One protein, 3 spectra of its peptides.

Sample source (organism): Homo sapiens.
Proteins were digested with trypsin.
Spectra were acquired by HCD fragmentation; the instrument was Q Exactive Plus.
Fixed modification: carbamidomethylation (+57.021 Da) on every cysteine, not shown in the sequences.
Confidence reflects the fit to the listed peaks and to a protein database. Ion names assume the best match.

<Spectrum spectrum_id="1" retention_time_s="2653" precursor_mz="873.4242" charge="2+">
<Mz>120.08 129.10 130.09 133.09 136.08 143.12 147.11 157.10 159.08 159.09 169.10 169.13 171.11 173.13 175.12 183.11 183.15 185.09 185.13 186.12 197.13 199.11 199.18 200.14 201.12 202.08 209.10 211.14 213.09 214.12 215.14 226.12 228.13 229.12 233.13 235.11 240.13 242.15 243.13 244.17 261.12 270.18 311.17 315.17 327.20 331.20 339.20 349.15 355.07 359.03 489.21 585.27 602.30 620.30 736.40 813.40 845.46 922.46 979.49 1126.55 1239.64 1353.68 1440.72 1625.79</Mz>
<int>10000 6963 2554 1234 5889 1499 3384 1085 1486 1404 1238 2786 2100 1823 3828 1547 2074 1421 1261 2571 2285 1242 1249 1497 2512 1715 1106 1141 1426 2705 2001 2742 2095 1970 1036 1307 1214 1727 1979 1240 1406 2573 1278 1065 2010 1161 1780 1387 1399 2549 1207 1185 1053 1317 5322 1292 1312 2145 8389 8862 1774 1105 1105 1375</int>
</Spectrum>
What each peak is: immonium F 120.08, y10 1126.55, y9 979.49, immonium Y 136.08, y6 736.40, y1 175.12, y8 922.46, y11 1239.64, b2 159.08, internal FSN 349.15, b6 620.30, b5-H2O 489.21, y12 1353.68, y13 1440.72, internal SNL 315.17, b6-H2O 602.30
Hits:
1. SAFSNLFGGEPLSYTR (confidence 0.90)

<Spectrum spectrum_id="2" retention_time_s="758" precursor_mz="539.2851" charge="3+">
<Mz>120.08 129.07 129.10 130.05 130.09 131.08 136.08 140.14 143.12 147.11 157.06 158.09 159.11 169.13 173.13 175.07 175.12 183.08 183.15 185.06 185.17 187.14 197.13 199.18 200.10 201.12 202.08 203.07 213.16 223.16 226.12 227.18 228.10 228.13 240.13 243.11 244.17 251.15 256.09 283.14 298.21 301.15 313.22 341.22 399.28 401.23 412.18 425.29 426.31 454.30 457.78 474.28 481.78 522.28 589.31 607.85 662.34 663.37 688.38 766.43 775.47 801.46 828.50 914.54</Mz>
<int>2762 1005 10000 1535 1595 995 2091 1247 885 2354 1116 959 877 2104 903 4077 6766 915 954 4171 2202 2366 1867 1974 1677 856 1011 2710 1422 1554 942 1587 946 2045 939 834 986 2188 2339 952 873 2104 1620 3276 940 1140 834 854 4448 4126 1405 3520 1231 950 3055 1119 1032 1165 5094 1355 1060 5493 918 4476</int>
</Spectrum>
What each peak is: y1 175.12, y7 801.46, y6 688.38, y8 914.54, b2-H2O 185.06, a2 175.07, y4 474.28, y5 589.31, b2 203.07, b3-H2O 256.09, internal NSV 301.15, y8++ 457.78, y7++ 401.23, y11++ 607.85, y1-NH3 158.09, internal NSV-H2O 283.14
Hits:
1. DSAQNSVIIVDKNGR (confidence 0.99)

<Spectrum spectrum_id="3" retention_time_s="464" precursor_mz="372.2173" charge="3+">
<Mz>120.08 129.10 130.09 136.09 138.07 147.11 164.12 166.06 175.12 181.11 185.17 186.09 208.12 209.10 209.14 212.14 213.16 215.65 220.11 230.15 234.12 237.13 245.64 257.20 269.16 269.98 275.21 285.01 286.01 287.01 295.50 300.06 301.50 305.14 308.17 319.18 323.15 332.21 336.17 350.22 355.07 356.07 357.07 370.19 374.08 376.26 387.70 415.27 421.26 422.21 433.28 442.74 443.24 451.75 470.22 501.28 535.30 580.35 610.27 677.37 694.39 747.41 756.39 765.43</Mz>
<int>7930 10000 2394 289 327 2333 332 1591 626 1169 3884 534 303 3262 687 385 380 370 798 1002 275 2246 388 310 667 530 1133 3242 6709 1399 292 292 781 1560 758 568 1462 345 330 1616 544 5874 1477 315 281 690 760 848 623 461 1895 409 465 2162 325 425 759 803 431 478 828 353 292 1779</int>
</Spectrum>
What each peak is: y1-H2O 129.10, immonium F 120.08, a2 185.17, y1-NH3 130.09, y1 147.11, y8++ 451.75, y4 433.28, y7 765.43, b3 350.22, internal HAN 323.15, y2 275.21, y4-H2O 415.27, y6 694.39, y5 580.35, y8+++ 301.50, b5 535.30, internal VHA 308.17, y3 376.26, b4 421.26, y6-NH3 677.37, y8-NH3++ 443.24, internal VHAN 422.21, y9++ 501.28, y8-H2O++ 442.74, b2 213.16, y7-H2O 747.41, b3-H2O 332.21, internal HANF 470.22, y2-H2O 257.20
Hits:
1. LVHANFGTKK (confidence 0.99)

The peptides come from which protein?
Transferrin receptor protein 1 (TFRC, P02786).

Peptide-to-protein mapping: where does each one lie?
SAFSNLFGGEPLSYTR (7-22), DSAQNSVIIVDKNGR (194-208), LVHANFGTKK (232-241).

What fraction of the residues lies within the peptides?
Out of 760 residues, 41; that is 5%.